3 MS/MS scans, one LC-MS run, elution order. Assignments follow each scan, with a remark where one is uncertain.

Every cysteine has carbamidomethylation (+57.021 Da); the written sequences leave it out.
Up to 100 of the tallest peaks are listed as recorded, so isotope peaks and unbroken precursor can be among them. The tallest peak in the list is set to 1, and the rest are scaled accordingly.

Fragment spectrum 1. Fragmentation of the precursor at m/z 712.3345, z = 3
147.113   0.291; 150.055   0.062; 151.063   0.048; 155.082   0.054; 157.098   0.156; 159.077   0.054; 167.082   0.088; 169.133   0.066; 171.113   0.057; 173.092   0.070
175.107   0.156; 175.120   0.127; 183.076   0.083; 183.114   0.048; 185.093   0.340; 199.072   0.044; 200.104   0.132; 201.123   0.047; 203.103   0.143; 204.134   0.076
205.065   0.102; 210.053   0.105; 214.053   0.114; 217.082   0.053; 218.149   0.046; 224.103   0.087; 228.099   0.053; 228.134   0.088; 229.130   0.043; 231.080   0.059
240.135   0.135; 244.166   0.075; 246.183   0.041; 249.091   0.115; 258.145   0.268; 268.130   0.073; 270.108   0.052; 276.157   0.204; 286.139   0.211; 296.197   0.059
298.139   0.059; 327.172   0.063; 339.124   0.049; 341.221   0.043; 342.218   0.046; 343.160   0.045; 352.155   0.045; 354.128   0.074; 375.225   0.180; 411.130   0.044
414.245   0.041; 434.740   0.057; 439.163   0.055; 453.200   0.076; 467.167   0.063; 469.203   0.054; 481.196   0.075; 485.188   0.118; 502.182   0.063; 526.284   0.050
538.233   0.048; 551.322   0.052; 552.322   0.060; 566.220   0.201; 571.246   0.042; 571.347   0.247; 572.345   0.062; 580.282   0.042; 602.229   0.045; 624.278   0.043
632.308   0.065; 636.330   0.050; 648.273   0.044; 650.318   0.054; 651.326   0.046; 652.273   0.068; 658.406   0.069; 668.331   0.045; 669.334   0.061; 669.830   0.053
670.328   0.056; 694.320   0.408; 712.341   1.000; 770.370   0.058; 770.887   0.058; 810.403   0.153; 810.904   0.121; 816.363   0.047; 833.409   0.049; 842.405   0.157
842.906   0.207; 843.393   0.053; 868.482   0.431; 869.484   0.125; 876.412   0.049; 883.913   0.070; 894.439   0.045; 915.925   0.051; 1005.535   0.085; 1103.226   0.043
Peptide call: unidentified

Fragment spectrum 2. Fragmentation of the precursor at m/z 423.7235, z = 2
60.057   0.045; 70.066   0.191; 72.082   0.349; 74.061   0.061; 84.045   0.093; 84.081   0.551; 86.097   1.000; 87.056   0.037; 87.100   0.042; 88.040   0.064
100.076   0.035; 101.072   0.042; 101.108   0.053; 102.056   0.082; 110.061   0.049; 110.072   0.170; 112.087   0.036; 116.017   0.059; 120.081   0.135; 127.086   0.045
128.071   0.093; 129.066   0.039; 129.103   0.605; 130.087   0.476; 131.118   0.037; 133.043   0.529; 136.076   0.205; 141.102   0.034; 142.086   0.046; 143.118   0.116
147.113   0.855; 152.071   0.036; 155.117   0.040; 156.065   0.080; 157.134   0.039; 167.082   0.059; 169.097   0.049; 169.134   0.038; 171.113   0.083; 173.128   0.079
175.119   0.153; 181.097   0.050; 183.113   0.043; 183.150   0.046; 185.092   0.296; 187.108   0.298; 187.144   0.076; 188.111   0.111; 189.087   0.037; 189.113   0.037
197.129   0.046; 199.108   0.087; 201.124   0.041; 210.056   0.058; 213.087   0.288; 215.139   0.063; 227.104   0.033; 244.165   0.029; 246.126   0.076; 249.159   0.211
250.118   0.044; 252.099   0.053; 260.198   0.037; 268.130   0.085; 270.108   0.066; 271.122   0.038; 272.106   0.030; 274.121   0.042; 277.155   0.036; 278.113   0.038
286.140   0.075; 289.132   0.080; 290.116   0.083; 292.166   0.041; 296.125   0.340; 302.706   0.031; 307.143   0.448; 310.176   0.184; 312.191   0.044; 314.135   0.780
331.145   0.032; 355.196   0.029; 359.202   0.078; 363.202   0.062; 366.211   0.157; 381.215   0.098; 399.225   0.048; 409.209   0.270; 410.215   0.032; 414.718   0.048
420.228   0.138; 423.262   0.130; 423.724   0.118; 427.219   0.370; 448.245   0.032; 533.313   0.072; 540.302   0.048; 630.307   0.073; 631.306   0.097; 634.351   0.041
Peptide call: VPTELCK, 25%
What each peak is:
- imm L/I, 86.097
- y(1), 147.113
- y(1)-H2O, 129.103
- imm K-NH3, 84.081
- imm C(cam), 133.043
- y(1)-NH3, 130.087
- y(2), 307.143
- b(4), 427.219
- imm V, 72.082
- b(4)-H2O, 409.209
- imm P, 70.066
- y(3), 420.228
- precursor 2+, 423.724
- imm E-H2O, 84.045
- y(2)-NH3, 290.116
- imm E, 102.056
- y(2)-H2O, 289.132
- imm T, 74.061
- imm K, 101.108
- precursor-H2O 2+, 414.718
- b(5), 540.302
- a(4), 399.225
- b(2), 197.129
- imm L/I 13C, 87.100
- a(2), 169.134
- b(4)-H2O 13C, 410.215

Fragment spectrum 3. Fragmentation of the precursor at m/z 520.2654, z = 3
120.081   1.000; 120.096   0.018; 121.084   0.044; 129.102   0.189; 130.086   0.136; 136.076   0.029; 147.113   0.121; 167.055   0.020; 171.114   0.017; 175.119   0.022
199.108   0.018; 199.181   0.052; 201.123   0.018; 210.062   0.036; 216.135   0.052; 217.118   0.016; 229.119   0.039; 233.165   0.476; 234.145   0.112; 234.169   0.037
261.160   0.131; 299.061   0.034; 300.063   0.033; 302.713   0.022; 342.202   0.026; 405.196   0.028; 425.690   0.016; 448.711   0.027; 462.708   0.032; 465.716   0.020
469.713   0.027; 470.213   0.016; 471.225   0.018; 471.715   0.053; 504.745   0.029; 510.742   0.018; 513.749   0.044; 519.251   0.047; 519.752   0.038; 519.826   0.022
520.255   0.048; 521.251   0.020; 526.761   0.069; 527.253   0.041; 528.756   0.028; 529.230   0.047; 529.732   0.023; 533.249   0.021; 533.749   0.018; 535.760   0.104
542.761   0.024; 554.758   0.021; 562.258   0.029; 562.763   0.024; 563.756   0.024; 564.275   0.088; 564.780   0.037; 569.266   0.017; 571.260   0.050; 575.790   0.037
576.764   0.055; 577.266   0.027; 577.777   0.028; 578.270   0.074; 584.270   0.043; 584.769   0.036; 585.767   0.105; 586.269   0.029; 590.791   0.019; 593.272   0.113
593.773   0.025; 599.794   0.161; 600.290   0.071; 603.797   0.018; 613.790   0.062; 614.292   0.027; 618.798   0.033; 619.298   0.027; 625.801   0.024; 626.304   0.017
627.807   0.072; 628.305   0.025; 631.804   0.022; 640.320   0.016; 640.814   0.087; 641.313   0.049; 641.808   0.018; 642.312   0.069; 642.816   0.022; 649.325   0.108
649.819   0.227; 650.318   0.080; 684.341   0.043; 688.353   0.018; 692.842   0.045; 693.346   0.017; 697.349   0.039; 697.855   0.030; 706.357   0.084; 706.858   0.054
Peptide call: unidentified

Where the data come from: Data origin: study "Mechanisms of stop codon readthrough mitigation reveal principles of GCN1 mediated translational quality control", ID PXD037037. Organisms in this study: Caenorhabditis elegans and Homo sapiens. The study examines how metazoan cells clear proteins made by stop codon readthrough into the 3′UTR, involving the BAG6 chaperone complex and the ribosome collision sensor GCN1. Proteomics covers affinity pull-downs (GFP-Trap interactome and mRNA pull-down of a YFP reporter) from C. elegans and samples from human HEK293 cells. The proteins were cleaved with trypsin. Mass spectrometer Q Exactive HF, fragmentation HCD.